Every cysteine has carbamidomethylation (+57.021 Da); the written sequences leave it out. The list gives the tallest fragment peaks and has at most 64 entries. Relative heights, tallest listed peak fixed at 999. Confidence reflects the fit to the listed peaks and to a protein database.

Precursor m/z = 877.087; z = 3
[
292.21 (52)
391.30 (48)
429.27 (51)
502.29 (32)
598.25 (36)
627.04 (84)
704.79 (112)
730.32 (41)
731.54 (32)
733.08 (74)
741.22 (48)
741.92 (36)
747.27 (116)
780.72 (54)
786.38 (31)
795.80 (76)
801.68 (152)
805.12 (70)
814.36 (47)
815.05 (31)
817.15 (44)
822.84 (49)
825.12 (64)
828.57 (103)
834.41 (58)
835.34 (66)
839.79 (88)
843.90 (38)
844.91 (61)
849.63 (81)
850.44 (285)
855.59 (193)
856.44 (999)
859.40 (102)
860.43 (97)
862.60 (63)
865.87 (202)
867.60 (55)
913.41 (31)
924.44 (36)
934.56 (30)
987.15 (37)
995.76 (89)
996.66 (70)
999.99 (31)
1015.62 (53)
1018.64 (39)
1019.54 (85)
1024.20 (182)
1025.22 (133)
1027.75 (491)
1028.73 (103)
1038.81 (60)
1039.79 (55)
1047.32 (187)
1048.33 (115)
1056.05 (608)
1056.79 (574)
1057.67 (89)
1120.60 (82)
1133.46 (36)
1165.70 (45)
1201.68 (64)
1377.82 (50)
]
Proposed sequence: no reliable match

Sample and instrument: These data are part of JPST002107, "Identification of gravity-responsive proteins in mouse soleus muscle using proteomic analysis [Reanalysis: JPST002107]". Sample organism: Mus musculus. Conditions of this sample: strain: C57BL/6J; material: soleus muscle; treatment: hypergravity. The proteins underwent trypsin digestion. The measurements were made on LTQ Orbitrap Elite. Fragment tolerance: 0.5 m/z.